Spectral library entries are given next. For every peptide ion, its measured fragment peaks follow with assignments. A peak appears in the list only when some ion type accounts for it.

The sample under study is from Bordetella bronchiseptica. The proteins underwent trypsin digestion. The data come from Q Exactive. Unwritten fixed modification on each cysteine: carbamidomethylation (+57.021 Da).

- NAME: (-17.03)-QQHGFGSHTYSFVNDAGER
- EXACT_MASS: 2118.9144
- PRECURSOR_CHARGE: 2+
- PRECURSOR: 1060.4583
110.072=89 (H immonium)
120.081=5 (F immonium)
158.093=8 (y1-NH3)
167.093=6 (int HG-CO)
175.119=40 (y1)
195.088=8 (int HG)
349.163=18 (a3)
361.185=19 (y3)
377.158=41 (b3)
406.183=8 (a4)
432.221=100 (y4)
434.178=65 (b4)
547.246=7 (y5)
553.254=32 (a5)
581.246=30 (b5)
638.262=20 (b6)
661.296=22 (y6)
707.293=15 (b7-H2O)
725.299=15 (b7)
760.359=12 (y7)
834.367=7 (a8)
844.364=9 (b8-H2O)
862.365=13 (b8)
872.388=10 (y16^2)
907.424=16 (y8)
932.414=5 (y17-NH3^2)
940.915=10 (y17^2)
945.399=11 (b9-H2O)
963.403=5 (b9)
994.457=31 (y9)
1051.456=19 (precursor-H2O^2)
1109.460=5 (b10-NH3)
1126.476=8 (b10)
1157.526=29 (y10)
1195.493=6 (b11-H2O)
1258.573=36 (y11)
1395.629=18 (y12)
1482.667=13 (y13)
1539.692=25 (y14)
1688.721=11 (b15)
1743.764=13 (y16)
END
Confidence in the match: 90%

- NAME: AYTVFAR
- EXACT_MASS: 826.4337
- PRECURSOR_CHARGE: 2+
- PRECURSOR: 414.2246
112.087=6 (R-NH3 immonium)
120.081=25 (F immonium)
136.076=100 (Y immonium)
158.093=7 (y1-NH3)
175.119=48 (y1)
207.113=18 (a2)
229.130=7 (y2-NH3)
246.156=12 (y2)
393.227=7 (y3)
492.294=7 (y4)
593.338=13 (y5)
END
Confidence in the match: 99%

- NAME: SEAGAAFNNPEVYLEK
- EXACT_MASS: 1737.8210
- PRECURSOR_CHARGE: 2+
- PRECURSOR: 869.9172
102.055=9 (E immonium)
120.081=30 (F immonium)
129.066=22 (int AG)
129.102=17 (y1-H2O)
130.086=13 (y1-NH3)
136.076=14 (Y immonium)
147.113=28 (y1)
189.087=60 (a2)
199.072=11 (b2-H2O)
200.103=48 (int AGA)
212.103=10 (int NP)
217.082=100 (b2)
227.102=20 (int PE)
258.144=27 (y2-H2O)
262.118=11 (int FN)
270.108=19 (b3-H2O)
271.140=17 (int AGAA)
276.155=28 (y2)
288.118=30 (b3)
326.171=31 (int PEV)
327.130=35 (b4-H2O)
341.145=8 (int NPE)
345.140=25 (b4)
376.161=7 (int FNN)
388.183=14 (a5)
389.239=32 (y3)
398.167=46 (b5-H2O)
416.178=24 (b5)
440.215=9 (int NPEV)
469.205=26 (b6-H2O)
487.216=13 (b6)
489.234=14 (int PEVY)
552.303=73 (y4)
651.371=25 (y5)
731.365=9 (int PEVYLE)
877.466=86 (y7)
991.510=23 (y8)
1105.551=39 (y9)
1252.621=42 (y10)
1323.657=34 (y11)
1451.723=11 (y13)
END
Confidence in the match: 99%